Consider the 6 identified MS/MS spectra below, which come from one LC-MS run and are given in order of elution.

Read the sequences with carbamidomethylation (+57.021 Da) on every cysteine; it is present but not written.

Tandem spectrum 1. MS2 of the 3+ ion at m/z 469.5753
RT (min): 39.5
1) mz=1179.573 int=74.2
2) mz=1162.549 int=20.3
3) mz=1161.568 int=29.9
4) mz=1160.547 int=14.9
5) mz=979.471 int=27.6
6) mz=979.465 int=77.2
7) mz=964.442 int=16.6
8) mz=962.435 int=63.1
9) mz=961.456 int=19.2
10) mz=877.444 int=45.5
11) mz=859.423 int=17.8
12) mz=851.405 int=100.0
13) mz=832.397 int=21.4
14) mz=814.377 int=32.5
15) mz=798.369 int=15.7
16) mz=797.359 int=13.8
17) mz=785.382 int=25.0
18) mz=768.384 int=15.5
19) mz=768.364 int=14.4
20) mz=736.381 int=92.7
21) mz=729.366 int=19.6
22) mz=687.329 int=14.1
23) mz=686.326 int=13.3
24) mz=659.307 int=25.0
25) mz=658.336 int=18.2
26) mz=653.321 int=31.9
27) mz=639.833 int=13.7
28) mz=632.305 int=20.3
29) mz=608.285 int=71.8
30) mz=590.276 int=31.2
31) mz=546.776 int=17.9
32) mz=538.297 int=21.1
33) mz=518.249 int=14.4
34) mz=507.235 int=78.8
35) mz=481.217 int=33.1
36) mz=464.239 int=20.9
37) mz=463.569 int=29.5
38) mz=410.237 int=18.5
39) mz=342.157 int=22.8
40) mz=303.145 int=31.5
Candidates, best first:
1. QVSLQDKTGFHF (confidence 0.99)
Fragment annotation:
y2: 303.145
int(GFH): 342.157
b4-H2O: 410.237
p-H2O^3: 463.569
y4: 507.235
b5-H2O: 538.297
y9^2: 546.776
y5-H2O: 590.276
y5: 608.285
y11^2: 639.833
b6-H2O: 653.321
y6: 736.381
y7: 851.405
y8-H2O: 961.456
y8-NH3: 962.435
y8: 979.465
y10-H2O: 1161.568
y10-NH3: 1162.549
y10: 1179.573

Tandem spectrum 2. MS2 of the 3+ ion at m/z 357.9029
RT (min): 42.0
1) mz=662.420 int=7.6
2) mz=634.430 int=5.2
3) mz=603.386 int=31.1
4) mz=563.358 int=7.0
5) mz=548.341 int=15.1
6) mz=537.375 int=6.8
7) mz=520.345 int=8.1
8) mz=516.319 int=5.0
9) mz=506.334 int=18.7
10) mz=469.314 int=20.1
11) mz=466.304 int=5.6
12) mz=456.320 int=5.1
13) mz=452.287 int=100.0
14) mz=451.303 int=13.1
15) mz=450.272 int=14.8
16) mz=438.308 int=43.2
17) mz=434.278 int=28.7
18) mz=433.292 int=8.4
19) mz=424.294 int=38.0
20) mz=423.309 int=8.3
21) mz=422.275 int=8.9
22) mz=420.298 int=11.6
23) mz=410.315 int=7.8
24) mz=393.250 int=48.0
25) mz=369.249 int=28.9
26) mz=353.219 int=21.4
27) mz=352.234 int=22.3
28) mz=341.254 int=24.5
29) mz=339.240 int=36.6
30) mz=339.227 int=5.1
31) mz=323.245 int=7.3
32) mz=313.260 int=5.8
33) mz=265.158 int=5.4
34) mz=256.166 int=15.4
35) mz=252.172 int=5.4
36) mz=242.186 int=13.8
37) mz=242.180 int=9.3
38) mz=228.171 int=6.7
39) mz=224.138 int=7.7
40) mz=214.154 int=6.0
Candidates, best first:
1. QLKVPIKVF (confidence 0.99)
Fragment annotation:
a2: 214.154
b2-H2O: 224.138
int(KV): 228.171
int(LK): 242.186
y2: 265.158
int(PIK): 339.240
int(LKV): 341.254
b3-H2O: 352.234
b3-NH3: 353.219
y3: 393.250
int(LKVP): 438.308
b4-H2O: 451.303
b4-NH3: 452.287
b4: 469.314
y4: 506.334
y5: 603.386
b6-NH3: 662.420

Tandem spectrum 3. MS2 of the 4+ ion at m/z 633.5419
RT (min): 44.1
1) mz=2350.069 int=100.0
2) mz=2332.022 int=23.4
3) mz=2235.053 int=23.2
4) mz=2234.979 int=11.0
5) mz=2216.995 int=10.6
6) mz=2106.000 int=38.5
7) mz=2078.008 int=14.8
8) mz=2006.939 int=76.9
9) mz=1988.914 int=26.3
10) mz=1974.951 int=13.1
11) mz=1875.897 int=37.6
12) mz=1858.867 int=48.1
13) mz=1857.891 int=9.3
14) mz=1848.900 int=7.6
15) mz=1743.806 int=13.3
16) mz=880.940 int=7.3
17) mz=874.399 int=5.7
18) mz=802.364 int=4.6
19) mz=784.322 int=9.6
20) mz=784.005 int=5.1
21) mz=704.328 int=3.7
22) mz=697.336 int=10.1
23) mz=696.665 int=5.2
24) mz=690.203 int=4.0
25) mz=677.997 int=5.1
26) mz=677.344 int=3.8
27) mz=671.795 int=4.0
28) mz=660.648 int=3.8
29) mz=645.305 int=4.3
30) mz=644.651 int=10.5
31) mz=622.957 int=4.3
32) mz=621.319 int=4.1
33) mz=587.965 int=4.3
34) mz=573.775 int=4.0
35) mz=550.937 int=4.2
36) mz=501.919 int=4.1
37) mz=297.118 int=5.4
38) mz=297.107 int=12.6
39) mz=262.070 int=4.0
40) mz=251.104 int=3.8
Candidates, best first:
1. KSDQSRLDSELKNMQDMVEDY (confidence 0.90)
Fragment annotation:
y2: 297.107
b10^2: 573.775
b11-H2O^2: 621.319
b15^2: 880.940
b16-H2O: 1857.891
b16-NH3: 1858.867
b16: 1875.897
b17-H2O: 1988.914
b17: 2006.939
a18: 2078.008
b18: 2106.000
b19: 2235.053
b20: 2350.069

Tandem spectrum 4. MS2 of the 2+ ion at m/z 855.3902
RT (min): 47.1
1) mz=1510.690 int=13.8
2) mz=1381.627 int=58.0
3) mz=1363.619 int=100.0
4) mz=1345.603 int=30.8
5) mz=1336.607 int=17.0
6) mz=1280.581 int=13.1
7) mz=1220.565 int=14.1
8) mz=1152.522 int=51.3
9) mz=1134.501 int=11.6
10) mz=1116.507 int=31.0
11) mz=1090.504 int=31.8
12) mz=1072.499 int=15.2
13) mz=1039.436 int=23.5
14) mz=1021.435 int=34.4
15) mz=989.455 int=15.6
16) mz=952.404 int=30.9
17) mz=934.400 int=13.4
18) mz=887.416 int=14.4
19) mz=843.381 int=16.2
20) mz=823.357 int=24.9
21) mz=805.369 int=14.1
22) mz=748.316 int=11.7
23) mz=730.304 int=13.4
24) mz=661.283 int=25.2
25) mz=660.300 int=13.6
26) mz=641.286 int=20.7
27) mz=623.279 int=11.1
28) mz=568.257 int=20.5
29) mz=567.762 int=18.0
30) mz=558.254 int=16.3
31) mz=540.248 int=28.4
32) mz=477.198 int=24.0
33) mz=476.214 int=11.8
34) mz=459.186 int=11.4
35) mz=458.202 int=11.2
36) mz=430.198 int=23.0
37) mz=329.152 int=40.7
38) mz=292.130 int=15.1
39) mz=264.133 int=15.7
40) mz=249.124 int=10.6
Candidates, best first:
1. QYPSPSYESIQTFY (confidence 0.99)
Fragment annotation:
int(TF): 249.124
a2: 264.133
b2: 292.130
y2: 329.152
y3: 430.198
b4-H2O: 458.202
b4-NH3: 459.186
b4: 476.214
int(PSYE): 477.198
y4-H2O: 540.248
y4: 558.254
b6: 660.300
int(PSPSYE): 661.283
b7: 823.357
y7: 887.416
b8-H2O: 934.400
b8: 952.404
b9-H2O: 1021.435
b9: 1039.436
b10: 1152.522
b11: 1280.581
b12-H2O: 1363.619
b12: 1381.627
b13-H2O: 1510.690

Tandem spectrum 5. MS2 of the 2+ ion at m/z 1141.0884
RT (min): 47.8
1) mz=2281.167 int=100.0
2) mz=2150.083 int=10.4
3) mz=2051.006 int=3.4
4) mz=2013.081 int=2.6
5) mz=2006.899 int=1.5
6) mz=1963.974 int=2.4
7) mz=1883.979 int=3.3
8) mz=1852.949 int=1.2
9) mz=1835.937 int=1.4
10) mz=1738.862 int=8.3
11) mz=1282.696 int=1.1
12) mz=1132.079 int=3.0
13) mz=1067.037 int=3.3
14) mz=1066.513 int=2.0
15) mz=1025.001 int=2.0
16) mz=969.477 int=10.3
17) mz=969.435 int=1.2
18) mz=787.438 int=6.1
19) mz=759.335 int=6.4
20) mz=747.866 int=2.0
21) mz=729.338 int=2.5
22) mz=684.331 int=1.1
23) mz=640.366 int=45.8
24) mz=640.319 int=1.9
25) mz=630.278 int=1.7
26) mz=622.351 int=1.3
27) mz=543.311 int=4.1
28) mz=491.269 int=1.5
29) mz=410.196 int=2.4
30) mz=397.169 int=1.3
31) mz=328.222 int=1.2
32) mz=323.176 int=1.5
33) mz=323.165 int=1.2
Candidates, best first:
1. MHQPHQPLPPTVMFPPQSVL (confidence 0.99)
Fragment annotation:
b3: 397.169
y5: 543.311
y6-H2O: 622.351
y6: 640.366
b13^2: 747.866
b6: 759.335
y7: 787.438
b8: 969.477
b9: 1066.513
b19-NH3^2: 1067.037
p-H2O^2: 1132.079
b15: 1738.862
b16: 1835.937
b17: 1963.974
y18: 2013.081
b18: 2051.006
b19: 2150.083
p: 2281.167

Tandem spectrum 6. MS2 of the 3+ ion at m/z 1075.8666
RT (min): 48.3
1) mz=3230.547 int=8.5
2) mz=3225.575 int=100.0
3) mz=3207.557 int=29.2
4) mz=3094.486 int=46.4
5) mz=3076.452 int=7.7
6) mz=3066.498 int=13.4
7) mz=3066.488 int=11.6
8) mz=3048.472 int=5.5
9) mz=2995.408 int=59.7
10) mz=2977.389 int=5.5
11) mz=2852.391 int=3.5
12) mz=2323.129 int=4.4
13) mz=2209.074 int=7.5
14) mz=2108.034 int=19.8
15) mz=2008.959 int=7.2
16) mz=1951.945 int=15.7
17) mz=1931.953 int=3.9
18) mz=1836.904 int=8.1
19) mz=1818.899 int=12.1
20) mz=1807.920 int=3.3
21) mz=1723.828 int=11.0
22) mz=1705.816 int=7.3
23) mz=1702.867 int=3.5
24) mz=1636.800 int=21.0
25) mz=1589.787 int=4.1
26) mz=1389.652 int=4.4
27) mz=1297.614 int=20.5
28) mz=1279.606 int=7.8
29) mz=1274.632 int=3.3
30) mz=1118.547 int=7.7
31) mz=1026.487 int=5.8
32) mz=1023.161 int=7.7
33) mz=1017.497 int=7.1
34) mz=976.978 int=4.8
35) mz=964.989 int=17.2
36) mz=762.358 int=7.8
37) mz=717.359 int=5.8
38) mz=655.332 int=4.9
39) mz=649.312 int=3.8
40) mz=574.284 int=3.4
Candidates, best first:
1. GGSTTAVANHNSSLPEISLDGVTNSVHSFDVL (confidence 0.90)
Fragment annotation:
b7: 574.284
b14^2: 649.312
int(PEISLD): 655.332
y6: 717.359
b16^2: 762.358
y18^2: 964.989
y9: 1017.497
y10: 1118.547
y12: 1274.632
b14-H2O: 1279.606
b14: 1297.614
y13: 1389.652
y15: 1589.787
b17: 1636.800
y16: 1702.867
b18-H2O: 1705.816
b18: 1723.828
b19-H2O: 1818.899
b19: 1836.904
b20: 1951.945
b21: 2008.959
b22: 2108.034
b23: 2209.074
b24: 2323.129
b30-H2O: 2977.389
b30: 2995.408
a31: 3066.488
b31-H2O: 3076.452
b31: 3094.486
p: 3225.575

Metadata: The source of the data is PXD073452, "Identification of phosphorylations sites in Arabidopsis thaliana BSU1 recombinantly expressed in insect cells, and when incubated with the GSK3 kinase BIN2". Sampled organism(s): Arabidopsis thaliana. Digested with chymotrypsin.